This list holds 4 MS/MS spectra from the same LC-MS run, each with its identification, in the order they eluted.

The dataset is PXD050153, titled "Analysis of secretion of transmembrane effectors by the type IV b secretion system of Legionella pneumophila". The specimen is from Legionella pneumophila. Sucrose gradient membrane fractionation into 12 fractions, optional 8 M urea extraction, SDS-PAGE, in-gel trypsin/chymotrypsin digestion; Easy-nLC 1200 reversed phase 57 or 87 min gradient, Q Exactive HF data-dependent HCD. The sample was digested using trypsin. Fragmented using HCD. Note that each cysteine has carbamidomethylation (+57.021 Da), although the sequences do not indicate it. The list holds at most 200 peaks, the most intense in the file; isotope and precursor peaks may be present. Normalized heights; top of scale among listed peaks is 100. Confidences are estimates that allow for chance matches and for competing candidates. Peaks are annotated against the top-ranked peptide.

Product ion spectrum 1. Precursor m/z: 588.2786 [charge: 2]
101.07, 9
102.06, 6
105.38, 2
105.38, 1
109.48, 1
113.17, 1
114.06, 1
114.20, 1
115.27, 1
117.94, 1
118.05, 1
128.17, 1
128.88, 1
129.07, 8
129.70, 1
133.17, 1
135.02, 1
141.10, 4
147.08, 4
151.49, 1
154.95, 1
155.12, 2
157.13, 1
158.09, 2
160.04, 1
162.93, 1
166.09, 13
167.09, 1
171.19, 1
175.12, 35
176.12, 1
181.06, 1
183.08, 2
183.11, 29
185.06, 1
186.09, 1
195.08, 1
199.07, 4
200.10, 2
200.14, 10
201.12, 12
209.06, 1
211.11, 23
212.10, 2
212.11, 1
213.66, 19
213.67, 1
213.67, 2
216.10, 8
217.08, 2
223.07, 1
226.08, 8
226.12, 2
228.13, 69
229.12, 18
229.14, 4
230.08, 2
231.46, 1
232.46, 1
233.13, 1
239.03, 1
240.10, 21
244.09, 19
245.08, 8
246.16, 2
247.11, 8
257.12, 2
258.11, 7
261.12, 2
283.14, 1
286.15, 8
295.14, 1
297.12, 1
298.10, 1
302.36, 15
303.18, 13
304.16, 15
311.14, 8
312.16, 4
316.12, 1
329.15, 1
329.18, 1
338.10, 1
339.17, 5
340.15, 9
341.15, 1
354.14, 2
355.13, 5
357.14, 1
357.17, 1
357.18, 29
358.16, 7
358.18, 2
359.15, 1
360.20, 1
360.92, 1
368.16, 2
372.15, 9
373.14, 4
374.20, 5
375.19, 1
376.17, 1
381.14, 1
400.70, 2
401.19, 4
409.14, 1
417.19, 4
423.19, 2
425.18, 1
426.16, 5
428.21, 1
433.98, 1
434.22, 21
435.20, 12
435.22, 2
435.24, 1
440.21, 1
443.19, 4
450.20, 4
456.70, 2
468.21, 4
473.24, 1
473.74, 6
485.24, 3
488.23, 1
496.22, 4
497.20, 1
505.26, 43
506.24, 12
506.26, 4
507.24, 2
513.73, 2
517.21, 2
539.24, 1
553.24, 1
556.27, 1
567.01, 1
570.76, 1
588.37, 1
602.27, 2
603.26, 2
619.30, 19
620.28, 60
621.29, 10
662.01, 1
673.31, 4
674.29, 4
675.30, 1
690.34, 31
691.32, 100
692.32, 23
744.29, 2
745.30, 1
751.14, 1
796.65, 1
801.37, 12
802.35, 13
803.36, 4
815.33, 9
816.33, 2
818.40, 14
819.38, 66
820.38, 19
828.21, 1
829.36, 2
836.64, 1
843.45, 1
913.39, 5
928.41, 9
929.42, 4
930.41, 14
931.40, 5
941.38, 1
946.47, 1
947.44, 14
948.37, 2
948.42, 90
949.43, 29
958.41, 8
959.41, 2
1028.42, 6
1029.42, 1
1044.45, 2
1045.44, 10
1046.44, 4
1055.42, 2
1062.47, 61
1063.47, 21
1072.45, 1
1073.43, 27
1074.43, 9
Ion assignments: [(175.12, "y1 +R"), (303.18, "y2 +Q"), (434.22, "y3 +M"), (505.26, "y4 +A"), (620.28, "y5 +N(deam)"), (691.32, "y6 +A"), (819.38, "y7 +Q"), (948.42, "y8 +E"), (1062.47, "y9 +N"), (228.13, "b2 +IN"), (357.18, "b3 +E"), (485.24, "b4 +Q"), (556.27, "b5 +A"), (158.09, "y1-NH3"), (286.15, "y2-NH3"), (417.19, "y3-NH3"), (488.23, "y4-NH3"), (603.26, "y5-NH3"), (674.29, "y6-NH3"), (802.35, "y7-NH3"), (930.41, "y8-H2O"), (931.40, "y8-NH3"), (1044.45, "y9-H2O"), (1045.44, "y9-NH3"), (211.11, "b2-NH3"), (339.17, "b3-H2O"), (340.15, "b3-NH3"), (468.21, "b4-NH3"), (539.24, "b5-NH3"), (200.14, "a2"), (329.18, "a3"), (200.10, "internal QA"), (216.10, "internal NE-CO"), (226.08, "internal NE-H2O"), (240.10, "internal EQ-H2O"), (244.09, "internal NE"), (258.11, "internal EQ"), (311.14, "internal EQA-H2O"), (329.15, "internal EQA"), (354.14, "internal NEQ-H2O"), (372.15, "internal NEQ"), (443.19, "internal NEQA"), (101.07, "Imm-Q"), (102.06, "Imm-E"), (176.12, "y1 iso1"), (212.11, "b2-NH3 iso1"), (229.14, "b2 iso1"), (341.15, "b3-NH3 iso1"), (358.18, "b3 iso1"), (435.22, "y3 iso1"), (506.26, "y4 iso1"), (621.29, "y5 iso1"), (675.30, "y6-NH3 iso1"), (692.32, "y6 iso1"), (803.36, "y7-NH3 iso1"), (820.38, "y7 iso1"), (949.43, "y8 iso1"), (1046.44, "y9-NH3 iso1"), (1063.47, "y9 iso1")]
Top hit: INEQAN(deam)AMQR, strong; alternatively INEQANAMQ(deam)R, very weak
Positional isomers that this scan does not fully resolve.
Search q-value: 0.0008
Measured neutral mass: 1174.543 Da

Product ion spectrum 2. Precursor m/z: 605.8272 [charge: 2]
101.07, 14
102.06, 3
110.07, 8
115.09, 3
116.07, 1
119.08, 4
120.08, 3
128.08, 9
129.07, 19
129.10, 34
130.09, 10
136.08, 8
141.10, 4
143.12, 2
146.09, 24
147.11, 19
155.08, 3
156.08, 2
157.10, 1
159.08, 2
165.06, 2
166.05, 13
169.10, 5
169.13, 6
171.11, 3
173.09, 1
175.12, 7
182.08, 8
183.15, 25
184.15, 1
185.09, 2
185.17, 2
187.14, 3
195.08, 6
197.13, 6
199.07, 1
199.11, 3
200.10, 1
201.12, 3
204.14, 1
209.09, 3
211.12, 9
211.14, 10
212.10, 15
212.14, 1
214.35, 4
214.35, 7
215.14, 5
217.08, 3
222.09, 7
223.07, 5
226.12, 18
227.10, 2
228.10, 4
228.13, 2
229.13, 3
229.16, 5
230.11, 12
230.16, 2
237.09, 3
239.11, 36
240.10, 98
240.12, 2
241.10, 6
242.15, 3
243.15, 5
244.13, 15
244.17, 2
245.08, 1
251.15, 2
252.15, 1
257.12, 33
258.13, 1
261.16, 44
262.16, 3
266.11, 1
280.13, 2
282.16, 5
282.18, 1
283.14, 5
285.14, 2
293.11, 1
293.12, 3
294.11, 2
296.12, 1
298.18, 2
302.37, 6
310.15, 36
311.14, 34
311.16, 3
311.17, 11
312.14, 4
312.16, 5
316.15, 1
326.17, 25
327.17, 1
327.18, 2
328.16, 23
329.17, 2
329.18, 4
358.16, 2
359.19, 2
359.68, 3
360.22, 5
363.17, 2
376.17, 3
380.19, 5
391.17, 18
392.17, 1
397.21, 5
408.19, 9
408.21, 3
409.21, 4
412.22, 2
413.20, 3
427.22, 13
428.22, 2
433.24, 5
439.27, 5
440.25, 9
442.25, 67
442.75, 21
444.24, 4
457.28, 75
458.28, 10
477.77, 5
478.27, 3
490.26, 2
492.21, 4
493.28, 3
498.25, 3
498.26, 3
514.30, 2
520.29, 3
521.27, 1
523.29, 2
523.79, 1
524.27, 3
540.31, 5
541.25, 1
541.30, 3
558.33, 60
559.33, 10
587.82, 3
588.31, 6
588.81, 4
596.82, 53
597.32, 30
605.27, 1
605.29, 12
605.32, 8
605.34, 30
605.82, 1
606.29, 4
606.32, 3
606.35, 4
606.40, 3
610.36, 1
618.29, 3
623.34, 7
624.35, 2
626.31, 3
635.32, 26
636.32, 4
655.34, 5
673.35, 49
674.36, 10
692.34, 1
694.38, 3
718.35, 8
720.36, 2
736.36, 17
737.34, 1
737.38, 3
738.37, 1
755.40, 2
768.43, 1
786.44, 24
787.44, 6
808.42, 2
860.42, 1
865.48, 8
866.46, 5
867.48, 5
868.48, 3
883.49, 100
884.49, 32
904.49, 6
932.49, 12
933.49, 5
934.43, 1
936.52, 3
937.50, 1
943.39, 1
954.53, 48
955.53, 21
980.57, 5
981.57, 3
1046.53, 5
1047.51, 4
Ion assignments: [(147.11, "y1 +K"), (261.16, "y2 +N"), (360.22, "y3 +V"), (457.28, "y4 +P"), (558.33, "y5 +T"), (673.35, "y6 +D"), (786.44, "y7 +L"), (883.49, "y8 +P"), (442.25, "y8(2+)"), (954.53, "y9 +A"), (477.77, "y9(2+)"), (257.12, "b2 +QQ"), (328.16, "b3 +A"), (129.10, "y1-H2O"), (130.09, "y1-NH3"), (243.15, "y2-H2O"), (244.13, "y2-NH3"), (439.27, "y4-H2O"), (440.25, "y4-NH3"), (540.31, "y5-H2O"), (541.30, "y5-NH3"), (655.34, "y6-H2O"), (768.43, "y7-H2O"), (865.48, "y8-H2O"), (866.46, "y8-NH3"), (433.24, "y8-H2O(2+)"), (936.52, "y9-H2O"), (937.50, "y9-NH3"), (239.11, "b2-H2O"), (240.10, "b2-NH3"), (310.15, "b3-H2O"), (311.14, "b3-NH3"), (408.19, "b4-NH3"), (520.29, "b5-H2O"), (521.27, "b5-NH3"), (635.32, "b6-H2O"), (736.36, "b7-H2O"), (737.34, "b7-NH3"), (932.49, "b9-H2O"), (1046.53, "b10-H2O"), (1047.51, "b10-NH3"), (101.07, "a1"), (229.13, "a2"), (596.82, "prec-H2O(2+)"), (141.10, "internal AP-CO"), (169.10, "internal AP"), (169.13, "internal PV-CO"), (171.11, "internal TP-CO"), (183.15, "internal PL-CO"), (197.13, "internal PV"), (199.07, "internal DT-H2O"), (199.11, "internal TP"), (200.10, "internal QA"), (211.14, "internal PL"), (217.08, "internal DT"), (282.18, "internal APL"), (298.18, "internal TPV"), (311.17, "internal PVN"), (326.17, "internal PLD"), (397.21, "internal APLD"), (412.22, "internal TPVN"), (413.20, "internal DTPV"), (427.22, "internal PLDT"), (524.27, "internal PLDTP"), (623.34, "internal PLDTPV"), (184.15, "internal PL-CO iso1"), (240.12, "b2-H2O iso1"), (241.10, "b2-NH3 iso1"), (258.13, "b2 iso1"), (262.16, "y2 iso1"), (311.16, "b3-H2O iso1"), (312.14, "b3-NH3 iso1"), (327.18, "internal PLD iso1"), (329.17, "b3 iso1"), (428.22, "internal PLDT iso1"), (442.75, "y8(2+) iso1"), (458.28, "y4 iso1"), (478.27, "y9(2+) iso1"), (559.33, "y5 iso1"), (597.32, "prec-H2O(2+) iso1"), (624.35, "internal PLDTPV iso1"), (636.32, "b6-H2O iso1"), (674.36, "y6 iso1"), (787.44, "y7 iso1"), (884.49, "y8 iso1"), (933.49, "b9-H2O iso1"), (955.53, "y9 iso1")]
Top hit: QQAPLDTPVNK, very strong
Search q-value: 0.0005
Measured neutral mass: 1209.640 Da
Termini: one end was not made by the enzyme

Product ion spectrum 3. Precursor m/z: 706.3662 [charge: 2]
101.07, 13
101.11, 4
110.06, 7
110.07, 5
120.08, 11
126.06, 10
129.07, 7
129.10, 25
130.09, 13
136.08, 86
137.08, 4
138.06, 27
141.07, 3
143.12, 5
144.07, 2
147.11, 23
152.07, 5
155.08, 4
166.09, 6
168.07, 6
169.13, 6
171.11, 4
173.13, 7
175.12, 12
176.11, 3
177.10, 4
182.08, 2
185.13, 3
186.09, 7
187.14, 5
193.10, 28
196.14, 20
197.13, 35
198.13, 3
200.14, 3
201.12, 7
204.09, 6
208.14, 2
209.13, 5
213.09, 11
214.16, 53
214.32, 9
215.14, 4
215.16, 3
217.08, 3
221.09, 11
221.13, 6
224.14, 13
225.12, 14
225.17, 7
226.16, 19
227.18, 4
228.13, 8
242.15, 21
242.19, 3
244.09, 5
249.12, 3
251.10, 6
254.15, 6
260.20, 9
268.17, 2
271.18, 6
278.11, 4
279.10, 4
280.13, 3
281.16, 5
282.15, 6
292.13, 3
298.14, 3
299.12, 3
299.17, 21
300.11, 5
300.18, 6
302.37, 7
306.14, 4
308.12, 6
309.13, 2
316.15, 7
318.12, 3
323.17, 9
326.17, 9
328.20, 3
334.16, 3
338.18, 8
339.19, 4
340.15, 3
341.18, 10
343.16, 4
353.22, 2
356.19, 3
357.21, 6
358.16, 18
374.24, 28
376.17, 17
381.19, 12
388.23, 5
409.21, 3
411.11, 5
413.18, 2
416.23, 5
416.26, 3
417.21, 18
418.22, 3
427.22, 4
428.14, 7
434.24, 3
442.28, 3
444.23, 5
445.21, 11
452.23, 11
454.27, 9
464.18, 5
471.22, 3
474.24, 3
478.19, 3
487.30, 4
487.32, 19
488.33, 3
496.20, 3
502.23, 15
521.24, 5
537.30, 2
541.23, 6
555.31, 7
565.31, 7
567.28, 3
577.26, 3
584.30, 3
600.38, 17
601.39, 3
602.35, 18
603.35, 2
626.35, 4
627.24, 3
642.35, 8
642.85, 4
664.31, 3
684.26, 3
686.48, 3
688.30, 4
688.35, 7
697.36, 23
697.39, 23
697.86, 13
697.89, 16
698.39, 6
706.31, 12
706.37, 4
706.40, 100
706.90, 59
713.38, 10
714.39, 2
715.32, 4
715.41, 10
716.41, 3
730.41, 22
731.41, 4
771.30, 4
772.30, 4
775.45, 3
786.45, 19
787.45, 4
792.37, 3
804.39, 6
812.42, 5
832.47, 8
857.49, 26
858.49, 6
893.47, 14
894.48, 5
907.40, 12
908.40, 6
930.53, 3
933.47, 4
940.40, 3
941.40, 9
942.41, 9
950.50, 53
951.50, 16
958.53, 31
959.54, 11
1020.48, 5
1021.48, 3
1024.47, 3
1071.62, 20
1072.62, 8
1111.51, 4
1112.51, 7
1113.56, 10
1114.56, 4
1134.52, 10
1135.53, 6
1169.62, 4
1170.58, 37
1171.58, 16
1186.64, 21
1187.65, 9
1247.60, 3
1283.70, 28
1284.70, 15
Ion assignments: [(147.11, "y1 +K"), (260.20, "y2 +I"), (374.24, "y3 +N"), (487.32, "y4 +I"), (602.35, "y5 +D"), (730.41, "y6 +Q"), (893.47, "y7 +Y"), (950.50, "y8 +G"), (1113.56, "y9 +Y"), (1170.58, "y10 +G"), (242.15, "b2 +QL"), (299.17, "b3 +G"), (129.10, "y1-H2O"), (130.09, "y1-NH3"), (242.19, "y2-H2O"), (357.21, "y3-NH3"), (713.38, "y6-NH3"), (933.47, "y8-NH3"), (224.14, "b2-H2O"), (225.12, "b2-NH3"), (281.16, "b3-H2O"), (282.15, "b3-NH3"), (444.23, "b4-H2O"), (445.21, "b4-NH3"), (502.23, "b5-NH3"), (664.31, "b6-H2O"), (792.37, "b7-H2O"), (907.40, "b8-H2O"), (1020.48, "b9-H2O"), (1134.52, "b10-H2O"), (1247.60, "b11-H2O"), (101.07, "a1"), (214.16, "a2"), (271.18, "a3"), (697.36, "prec-H2O(2+)"), (706.37, "prec(2+)"), (143.12, "internal LG-CO"), (171.11, "internal LG"), (193.10, "internal GY-CO"), (200.14, "internal IN-CO"), (221.09, "internal GY"), (228.13, "internal IN"), (244.09, "internal QD"), (278.11, "internal GYG"), (292.13, "internal YQ"), (343.16, "internal DIN"), (464.18, "internal GYQD"), (471.22, "internal QDIN"), (101.11, "Imm-K"), (136.08, "Imm-Y"), (137.08, "Imm-Y iso1"), (215.16, "a2 iso1"), (300.18, "b3 iso1"), (488.33, "y4 iso1"), (603.35, "y5 iso1"), (697.86, "prec-H2O(2+) iso1"), (714.39, "y6-NH3 iso1"), (731.41, "y6 iso1"), (894.48, "y7 iso1"), (908.40, "b8-H2O iso1"), (951.50, "y8 iso1"), (1021.48, "b9-H2O iso1"), (1114.56, "y9 iso1"), (1135.53, "b10-H2O iso1"), (1171.58, "y10 iso1")]
Top hit: QLGYGYQDINIK, very strong
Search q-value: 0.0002
Measured neutral mass: 1410.718 Da
Termini: one end was not made by the enzyme

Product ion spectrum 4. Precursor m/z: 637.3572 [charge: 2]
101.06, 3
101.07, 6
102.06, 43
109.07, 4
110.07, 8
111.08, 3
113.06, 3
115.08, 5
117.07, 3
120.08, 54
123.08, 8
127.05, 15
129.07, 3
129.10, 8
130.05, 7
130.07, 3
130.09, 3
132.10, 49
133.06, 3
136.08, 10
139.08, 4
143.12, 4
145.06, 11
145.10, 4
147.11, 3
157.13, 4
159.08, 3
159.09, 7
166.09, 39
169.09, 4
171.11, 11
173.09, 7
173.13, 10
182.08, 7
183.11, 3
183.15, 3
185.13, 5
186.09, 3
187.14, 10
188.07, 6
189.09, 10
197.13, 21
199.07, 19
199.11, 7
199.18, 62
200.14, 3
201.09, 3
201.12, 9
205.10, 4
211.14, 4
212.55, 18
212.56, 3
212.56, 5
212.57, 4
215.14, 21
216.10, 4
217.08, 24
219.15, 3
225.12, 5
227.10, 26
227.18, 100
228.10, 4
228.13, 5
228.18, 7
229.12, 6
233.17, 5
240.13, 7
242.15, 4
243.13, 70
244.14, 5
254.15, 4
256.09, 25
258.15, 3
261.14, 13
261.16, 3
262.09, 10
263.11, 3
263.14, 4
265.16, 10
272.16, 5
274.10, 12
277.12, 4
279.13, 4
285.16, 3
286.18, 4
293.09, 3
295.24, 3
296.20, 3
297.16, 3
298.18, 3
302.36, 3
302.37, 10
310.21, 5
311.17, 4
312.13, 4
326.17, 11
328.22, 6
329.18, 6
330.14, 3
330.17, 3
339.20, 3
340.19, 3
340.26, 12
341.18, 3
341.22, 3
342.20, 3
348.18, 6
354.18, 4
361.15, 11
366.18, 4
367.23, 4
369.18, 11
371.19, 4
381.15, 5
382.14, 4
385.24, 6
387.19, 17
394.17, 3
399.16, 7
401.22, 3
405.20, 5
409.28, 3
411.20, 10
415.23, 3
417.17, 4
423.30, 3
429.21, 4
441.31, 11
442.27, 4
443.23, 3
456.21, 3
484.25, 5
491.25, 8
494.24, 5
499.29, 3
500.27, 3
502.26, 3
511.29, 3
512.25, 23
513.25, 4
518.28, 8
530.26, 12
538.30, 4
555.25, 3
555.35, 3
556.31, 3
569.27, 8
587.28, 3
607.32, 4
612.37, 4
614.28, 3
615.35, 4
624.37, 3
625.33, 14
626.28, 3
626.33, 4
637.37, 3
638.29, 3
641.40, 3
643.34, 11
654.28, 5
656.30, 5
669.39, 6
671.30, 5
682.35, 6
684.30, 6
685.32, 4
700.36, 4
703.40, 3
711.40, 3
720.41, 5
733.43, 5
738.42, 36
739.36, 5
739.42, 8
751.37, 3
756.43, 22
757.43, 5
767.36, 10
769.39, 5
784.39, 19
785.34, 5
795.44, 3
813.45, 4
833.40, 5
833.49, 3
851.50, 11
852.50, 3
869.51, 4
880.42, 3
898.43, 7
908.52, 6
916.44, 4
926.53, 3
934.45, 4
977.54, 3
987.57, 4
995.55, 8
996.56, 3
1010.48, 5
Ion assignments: [(132.10, "y1 +L"), (261.14, "y2 +E"), (348.18, "y3 +S"), (405.20, "y4 +G"), (518.28, "y5 +I"), (833.40, "y10"), (934.45, "y11 +T"), (227.18, "b2 +IL"), (340.26, "b3 +I"), (441.31, "b4 +T"), (555.35, "b6 +GG"), (612.37, "b7 +G"), (669.39, "b8 +G"), (756.43, "b9 +S"), (869.51, "b10 +I"), (926.53, "b11 +G"), (243.13, "y2-H2O"), (330.17, "y3-H2O"), (387.19, "y4-H2O"), (500.27, "y5-H2O"), (916.44, "y11-H2O"), (423.30, "b4-H2O"), (738.42, "b9-H2O"), (851.50, "b10-H2O"), (908.52, "b11-H2O"), (995.55, "b12-H2O"), (199.18, "a2"), (641.40, "a8"), (216.10, "internal TGG"), (240.13, "internal GSI-H2O"), (254.15, "internal ITG-H2O"), (256.09, "internal GSE-H2O"), (258.15, "internal GSI"), (272.16, "internal ITG"), (274.10, "internal GSE"), (310.21, "internal LIT-H2O"), (328.22, "internal LIT"), (329.18, "internal ITGG"), (385.24, "internal LITG"), (102.06, "Imm-E"), (228.18, "b2 iso1"), (244.14, "y2-H2O iso1"), (739.42, "b9-H2O iso1"), (757.43, "b9 iso1"), (852.50, "b10-H2O iso1"), (996.56, "b12-H2O iso1")]
Top hit: ILITGGGGSIGSEL, very strong
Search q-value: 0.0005
Measured neutral mass: 1272.700 Da
Termini: one end was not made by the enzyme